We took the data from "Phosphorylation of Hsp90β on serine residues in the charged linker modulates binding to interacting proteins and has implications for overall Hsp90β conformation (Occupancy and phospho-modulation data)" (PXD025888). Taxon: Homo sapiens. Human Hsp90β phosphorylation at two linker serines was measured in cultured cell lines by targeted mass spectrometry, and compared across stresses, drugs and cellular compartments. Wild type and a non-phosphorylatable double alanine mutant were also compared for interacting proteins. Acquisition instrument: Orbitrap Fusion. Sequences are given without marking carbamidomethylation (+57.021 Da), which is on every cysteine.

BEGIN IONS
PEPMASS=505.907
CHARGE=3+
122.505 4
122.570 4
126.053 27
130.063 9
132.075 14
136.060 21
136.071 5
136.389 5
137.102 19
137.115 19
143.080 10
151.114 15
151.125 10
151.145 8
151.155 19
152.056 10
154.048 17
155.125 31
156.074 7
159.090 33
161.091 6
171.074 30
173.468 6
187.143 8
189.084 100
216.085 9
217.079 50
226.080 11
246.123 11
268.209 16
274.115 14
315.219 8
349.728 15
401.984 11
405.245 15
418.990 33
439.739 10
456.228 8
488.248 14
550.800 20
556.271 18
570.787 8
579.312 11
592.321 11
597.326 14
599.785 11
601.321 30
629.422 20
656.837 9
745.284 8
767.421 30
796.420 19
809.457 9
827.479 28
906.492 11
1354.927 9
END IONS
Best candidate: SETSWES[Phospho]PK[Label:13C(6)15N(2)]QIK[Label:13C(6)15N(2)] [secure, 99%]
Formula: C50[13C]12H99N12[15N]4O25P
Monoisotopic mass: 1514.6989 Da
Intensity explained: 48%
Backbone bonds with an ion: 7 of 11
Taxon: Homo sapiens
Order not shown by the fragments: S1-E2, W5-E6, P8-Q10
Annotated peaks: 137.115 y1-H2O, 155.125 y1, 159.090 W immonium, 189.084 a2, 217.079 b2, 246.123 SW-CO internal, 268.209 y2, 274.115 SW internal, 315.219 y5++, 349.728 y6-H3PO4++, 550.800 y9-H3PO4++, 556.271 y8++, 599.785 y9++, 601.321 y10-H3PO4++, 629.422 y5, 796.420 y6, 827.479 y7-H3PO4